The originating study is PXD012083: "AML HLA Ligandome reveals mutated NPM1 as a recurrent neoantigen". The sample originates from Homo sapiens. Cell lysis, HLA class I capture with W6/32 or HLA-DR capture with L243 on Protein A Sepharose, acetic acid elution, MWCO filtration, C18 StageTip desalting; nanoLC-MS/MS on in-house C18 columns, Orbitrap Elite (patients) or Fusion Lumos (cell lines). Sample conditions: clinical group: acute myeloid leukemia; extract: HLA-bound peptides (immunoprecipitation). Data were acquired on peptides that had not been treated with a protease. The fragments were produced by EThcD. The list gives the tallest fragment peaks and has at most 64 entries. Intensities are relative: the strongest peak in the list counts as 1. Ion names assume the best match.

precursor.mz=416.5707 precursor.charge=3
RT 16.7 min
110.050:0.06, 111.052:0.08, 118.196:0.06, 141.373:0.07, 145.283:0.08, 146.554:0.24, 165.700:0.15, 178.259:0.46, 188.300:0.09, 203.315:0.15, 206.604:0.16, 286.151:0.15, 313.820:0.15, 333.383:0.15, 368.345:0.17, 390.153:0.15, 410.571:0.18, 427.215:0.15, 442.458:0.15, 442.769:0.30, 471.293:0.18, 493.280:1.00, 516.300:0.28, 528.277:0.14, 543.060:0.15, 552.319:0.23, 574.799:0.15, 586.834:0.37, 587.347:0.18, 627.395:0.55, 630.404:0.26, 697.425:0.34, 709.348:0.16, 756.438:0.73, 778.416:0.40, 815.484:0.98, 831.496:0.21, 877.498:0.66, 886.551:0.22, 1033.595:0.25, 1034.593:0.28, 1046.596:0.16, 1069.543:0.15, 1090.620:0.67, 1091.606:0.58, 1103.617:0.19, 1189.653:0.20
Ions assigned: 471.293 z4, 627.395 z5 +R, 756.438 z6 +E, 442.769 z7(2+) +K, 516.300 z8(2+) +F, 493.280 c4, 778.416 c6 +ER, 877.498 c7 +V, 1033.595 c8 +R, 1090.620 c9 +G, 410.571 precursor-H2O(3+), 286.151 int(ER), 1034.593 c8 M+1
Top candidate: EAFKERVRGR, probability 0.99
Modifications: none; Chemical formula: C53H90N20O15; Calculated mass: 1246.6895 Da; Precursor error: +0.7 ppm; Intensity explained: 44%; Bonds covered: 8 of 9; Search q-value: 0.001; Source protein: Hsp90 co-chaperone Cdc37 (CDC37, Q16543); Protein positions: 257-266; Precursor neutral mass: 1246.690 Da; Order not shown by the fragments: E1-A2